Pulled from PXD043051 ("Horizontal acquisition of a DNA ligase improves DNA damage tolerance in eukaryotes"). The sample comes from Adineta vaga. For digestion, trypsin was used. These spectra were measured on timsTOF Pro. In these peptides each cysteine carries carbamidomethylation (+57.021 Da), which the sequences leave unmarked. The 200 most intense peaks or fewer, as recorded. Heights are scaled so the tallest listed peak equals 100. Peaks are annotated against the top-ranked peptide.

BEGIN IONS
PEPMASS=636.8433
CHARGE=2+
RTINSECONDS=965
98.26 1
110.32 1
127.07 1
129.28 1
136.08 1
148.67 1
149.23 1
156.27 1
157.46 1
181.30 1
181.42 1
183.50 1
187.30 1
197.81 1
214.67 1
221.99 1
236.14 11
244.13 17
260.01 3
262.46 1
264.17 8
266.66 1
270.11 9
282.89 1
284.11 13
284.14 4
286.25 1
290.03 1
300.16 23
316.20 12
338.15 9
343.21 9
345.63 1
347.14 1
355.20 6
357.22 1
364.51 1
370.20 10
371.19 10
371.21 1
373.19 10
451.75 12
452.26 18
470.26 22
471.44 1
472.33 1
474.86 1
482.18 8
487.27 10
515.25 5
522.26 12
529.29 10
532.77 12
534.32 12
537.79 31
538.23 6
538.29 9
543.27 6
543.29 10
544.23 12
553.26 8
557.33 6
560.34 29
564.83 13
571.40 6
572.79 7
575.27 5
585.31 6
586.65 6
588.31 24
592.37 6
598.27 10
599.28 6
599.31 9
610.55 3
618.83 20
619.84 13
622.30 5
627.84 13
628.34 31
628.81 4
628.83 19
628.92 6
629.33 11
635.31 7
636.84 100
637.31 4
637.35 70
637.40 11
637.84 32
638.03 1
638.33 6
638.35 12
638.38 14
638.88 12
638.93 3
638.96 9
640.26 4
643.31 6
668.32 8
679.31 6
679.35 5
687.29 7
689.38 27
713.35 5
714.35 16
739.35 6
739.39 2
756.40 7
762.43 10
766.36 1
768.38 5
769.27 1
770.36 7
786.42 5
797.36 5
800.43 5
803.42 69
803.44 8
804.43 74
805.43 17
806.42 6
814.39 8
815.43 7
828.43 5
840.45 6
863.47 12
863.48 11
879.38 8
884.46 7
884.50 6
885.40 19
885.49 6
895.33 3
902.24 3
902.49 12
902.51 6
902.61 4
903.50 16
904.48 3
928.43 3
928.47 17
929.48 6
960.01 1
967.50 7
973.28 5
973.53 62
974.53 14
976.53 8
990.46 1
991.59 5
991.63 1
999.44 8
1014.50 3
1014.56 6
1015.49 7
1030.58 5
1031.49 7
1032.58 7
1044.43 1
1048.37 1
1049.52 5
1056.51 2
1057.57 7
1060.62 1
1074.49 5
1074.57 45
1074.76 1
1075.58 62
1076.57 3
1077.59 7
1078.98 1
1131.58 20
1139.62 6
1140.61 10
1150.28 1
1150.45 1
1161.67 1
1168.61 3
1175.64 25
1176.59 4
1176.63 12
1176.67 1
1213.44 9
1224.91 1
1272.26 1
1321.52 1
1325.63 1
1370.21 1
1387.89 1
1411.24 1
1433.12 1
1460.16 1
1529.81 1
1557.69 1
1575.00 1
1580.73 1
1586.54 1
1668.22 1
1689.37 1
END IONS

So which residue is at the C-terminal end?
Lysine, written K.

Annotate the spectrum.
y5 (560.34), y6 +E (689.38), y7 +N (803.42), y8 +V (902.49), y8^2 (451.75), y9 +A (973.53), y9^2 (487.27), y10 +T (1074.57), y10^2 (537.79), y11 +T (1175.64), y11^2 (588.31), b3 +PTT (300.16), b4 +A (371.19), b5 +V (470.26), b7 +NE (713.35), b8 +G (770.36), b9 +D (885.40), y8-H2O (884.50), y10-NH3 (1057.57), b5-H2O (452.26), precursor-H2O^2 (627.84), precursor-NH3^2 (628.34), precursor^2 (636.84), internal DKL (357.22), y10^2 13C (538.29), precursor^2 13C (637.35), precursor^2 13C2 (637.84)

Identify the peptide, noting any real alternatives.
PTTAVNEGDKLK (99%)